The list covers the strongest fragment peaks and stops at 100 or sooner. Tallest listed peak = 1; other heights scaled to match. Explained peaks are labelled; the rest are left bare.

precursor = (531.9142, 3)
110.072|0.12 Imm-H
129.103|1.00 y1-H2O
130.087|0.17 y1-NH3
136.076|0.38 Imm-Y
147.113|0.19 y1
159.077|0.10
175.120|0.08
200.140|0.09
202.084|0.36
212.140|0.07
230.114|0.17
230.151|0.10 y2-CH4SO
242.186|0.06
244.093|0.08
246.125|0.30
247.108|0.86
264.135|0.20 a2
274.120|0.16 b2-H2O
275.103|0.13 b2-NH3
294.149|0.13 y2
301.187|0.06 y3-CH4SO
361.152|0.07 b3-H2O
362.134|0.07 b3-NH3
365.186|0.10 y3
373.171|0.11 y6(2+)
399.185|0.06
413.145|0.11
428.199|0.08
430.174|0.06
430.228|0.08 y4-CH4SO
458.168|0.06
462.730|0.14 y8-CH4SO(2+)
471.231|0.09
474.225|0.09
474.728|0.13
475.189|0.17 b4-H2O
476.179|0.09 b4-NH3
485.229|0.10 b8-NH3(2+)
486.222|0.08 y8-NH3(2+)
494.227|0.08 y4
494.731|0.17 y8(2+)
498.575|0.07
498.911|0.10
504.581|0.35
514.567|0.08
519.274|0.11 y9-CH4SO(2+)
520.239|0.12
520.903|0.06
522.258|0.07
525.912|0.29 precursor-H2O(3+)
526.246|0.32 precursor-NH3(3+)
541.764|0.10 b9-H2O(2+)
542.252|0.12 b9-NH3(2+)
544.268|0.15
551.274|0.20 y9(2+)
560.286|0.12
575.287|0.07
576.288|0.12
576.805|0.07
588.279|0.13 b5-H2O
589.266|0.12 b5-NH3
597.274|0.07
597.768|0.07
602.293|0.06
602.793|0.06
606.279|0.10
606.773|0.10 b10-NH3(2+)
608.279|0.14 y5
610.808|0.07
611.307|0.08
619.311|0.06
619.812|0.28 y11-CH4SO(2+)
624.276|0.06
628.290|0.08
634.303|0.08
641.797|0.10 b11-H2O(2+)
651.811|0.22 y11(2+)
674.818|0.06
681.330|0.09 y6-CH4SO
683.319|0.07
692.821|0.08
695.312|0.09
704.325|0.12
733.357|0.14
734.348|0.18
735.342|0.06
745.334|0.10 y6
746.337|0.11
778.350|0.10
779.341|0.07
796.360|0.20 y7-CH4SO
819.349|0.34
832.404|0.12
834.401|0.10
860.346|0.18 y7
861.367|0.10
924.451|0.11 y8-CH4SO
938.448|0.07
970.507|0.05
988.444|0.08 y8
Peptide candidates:
1. QYSNIKDHNEAM(ox)K | 99%
Bond coverage: 10 of 12
Residues whose order the peaks leave open: Q1-Y2, S3-N4

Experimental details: Sampled organism(s): Fusarium graminearum. Experimental condition: extract: stress granule-enriched fraction. Enzymatic digestion was performed using trypsin. The instrument in this experiment was Q Exactive.